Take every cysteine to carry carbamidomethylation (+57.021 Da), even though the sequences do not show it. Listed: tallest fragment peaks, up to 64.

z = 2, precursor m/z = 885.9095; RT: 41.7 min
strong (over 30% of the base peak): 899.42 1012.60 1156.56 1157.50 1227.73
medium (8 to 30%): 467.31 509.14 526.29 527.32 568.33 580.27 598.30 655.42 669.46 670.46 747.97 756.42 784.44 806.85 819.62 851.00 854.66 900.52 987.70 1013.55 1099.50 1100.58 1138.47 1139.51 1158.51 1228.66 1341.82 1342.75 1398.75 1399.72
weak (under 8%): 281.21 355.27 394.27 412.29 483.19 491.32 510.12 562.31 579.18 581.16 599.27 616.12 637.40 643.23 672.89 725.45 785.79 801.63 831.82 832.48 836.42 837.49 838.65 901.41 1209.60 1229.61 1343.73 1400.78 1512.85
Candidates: {"TGTLGNAGSLDDTTYER": "firm"}
Mods: none; Mass error: -1.3 ppm; Explained intensity: 67%; Bonds covered: 13 of 16; Measured neutral mass: 1769.804 Da; Specificity: one end was not made by the enzyme
Annotated peaks:
* 355.27 = b(4)-H2O
* 412.29 = b(5)-H2O
* 467.31 = y(3)
* 526.29 = b(6)-H2O
* 527.32 = b(6)-NH3
* 568.33 = y(4)
* 598.30 = b(7)-NH3
* 599.27 = b(7)-NH3 isotope
* 655.42 = b(8)-NH3
* 669.46 = y(5)
* 670.46 = y(5) isotope
* 756.42 = y(14)++
* 784.44 = y(6)
* 806.85 = y(15)++
* 899.42 = y(7)
* 900.52 = y(7) isotope
* 987.70 = b(11)
* 1012.60 = y(8)
* 1013.55 = y(8) isotope
* 1099.50 = y(9)
* 1100.58 = y(9) isotope
* 1156.56 = y(10)
* 1157.50 = y(10) isotope
* 1209.60 = y(11)-H2O
* 1227.73 = y(11)
* 1228.66 = y(11) isotope
* 1341.82 = y(12)
* 1398.75 = y(13)
* 1399.72 = y(13) isotope

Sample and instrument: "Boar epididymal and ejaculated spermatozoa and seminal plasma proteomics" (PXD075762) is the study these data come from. Sample from Sus scrofa domesticus. The study characterises the proteomes of boar epididymal spermatozoa, ejaculated spermatozoa and seminal plasma to identify seminal plasma proteins bound to ejaculated sperm. Pooled samples from several boars were separated by SDS-PAGE into 20 gel bands each, and each band was analysed by nanoLC-MS/MS, in technical triplicate for the sperm samples. Proteins were cut into peptides with trypsin. Precursors were fragmented using CID; instrument: LTQ Orbitrap Velos. Fragment m/z values are accurate only to about 0.5.